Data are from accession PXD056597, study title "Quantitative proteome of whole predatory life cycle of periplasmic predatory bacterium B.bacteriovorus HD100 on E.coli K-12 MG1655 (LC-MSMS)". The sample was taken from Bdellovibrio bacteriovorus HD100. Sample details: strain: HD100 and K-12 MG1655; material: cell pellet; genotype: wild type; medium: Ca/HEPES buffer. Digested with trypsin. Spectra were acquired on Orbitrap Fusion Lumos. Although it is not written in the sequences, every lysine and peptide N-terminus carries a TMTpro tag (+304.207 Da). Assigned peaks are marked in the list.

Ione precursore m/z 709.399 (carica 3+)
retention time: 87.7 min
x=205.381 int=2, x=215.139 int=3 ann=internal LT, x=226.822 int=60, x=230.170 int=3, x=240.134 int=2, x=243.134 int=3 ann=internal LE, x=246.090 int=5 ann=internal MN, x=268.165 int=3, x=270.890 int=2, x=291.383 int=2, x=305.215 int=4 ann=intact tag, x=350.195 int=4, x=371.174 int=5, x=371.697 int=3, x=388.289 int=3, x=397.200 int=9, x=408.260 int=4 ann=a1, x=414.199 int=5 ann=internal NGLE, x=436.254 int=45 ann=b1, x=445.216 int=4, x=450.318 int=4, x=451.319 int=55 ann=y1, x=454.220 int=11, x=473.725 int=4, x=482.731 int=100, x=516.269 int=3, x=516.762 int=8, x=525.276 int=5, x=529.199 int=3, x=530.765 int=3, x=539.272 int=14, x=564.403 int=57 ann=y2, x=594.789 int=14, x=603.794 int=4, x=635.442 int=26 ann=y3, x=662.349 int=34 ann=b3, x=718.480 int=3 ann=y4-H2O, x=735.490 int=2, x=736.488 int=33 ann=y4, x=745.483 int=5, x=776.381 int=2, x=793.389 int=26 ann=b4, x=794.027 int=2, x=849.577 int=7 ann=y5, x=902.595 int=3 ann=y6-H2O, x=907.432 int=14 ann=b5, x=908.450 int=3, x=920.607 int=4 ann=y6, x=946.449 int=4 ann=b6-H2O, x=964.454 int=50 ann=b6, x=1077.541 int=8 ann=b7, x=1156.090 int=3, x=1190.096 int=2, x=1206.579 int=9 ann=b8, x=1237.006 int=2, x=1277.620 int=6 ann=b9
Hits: {"MPEMNGLEALTAIK": "low, 50%", "MPEMNGIEALTAIK": "low, 50%"}
Precursor neutral mass: 2125.175 Da